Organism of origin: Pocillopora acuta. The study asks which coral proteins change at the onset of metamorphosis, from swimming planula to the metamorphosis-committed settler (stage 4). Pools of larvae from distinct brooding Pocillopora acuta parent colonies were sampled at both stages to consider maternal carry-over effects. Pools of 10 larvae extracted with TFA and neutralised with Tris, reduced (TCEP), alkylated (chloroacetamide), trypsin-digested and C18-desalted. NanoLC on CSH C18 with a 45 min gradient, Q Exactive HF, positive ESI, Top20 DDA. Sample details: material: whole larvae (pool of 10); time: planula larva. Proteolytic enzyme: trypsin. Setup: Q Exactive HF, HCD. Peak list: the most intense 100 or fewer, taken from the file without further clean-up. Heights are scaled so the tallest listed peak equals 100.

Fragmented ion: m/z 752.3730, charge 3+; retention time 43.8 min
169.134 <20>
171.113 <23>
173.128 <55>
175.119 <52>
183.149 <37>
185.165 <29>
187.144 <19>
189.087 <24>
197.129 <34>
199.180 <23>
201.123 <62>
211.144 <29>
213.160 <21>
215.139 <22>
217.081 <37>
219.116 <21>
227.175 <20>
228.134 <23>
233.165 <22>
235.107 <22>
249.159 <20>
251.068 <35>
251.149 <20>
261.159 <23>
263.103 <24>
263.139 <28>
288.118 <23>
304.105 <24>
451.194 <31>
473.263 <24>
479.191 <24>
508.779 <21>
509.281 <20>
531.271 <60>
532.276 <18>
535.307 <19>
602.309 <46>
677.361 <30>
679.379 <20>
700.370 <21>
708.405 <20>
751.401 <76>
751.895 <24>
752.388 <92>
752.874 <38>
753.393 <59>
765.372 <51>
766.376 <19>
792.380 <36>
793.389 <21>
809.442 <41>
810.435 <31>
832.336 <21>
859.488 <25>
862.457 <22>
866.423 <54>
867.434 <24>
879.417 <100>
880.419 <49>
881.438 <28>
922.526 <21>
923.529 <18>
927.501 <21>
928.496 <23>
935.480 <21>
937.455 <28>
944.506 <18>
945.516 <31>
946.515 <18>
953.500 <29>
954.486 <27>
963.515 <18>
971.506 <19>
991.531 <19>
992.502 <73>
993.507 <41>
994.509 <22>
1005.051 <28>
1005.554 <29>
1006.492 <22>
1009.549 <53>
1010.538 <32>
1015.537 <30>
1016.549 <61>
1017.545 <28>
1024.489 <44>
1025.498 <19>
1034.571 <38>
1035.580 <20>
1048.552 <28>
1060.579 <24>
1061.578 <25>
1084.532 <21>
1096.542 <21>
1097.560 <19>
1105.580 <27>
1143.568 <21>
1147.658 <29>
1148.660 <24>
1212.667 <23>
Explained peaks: y1 at 175.119, a2 at 183.149, b2 at 211.144, y5 at 531.271, y5 iso1 at 532.276, y6 at 602.309, y7 at 765.372, y7 iso1 at 766.376, y8 at 866.423, y8 iso1 at 867.434, y9 at 937.455, b10-H2O at 953.500, b10 at 971.506, y10 at 1024.489, y10 iso1 at 1025.498
Interpretation: LPDSVLTASSM(+15.99)LSATYAPGMAR
Probability: 45%
Lower-ranked matches: IPDSVLTASSM(+15.99)LSATYAPGMAR (prob. 45%)
I/L variants: identical fragment masses.
Observed mass: 2254.097 Da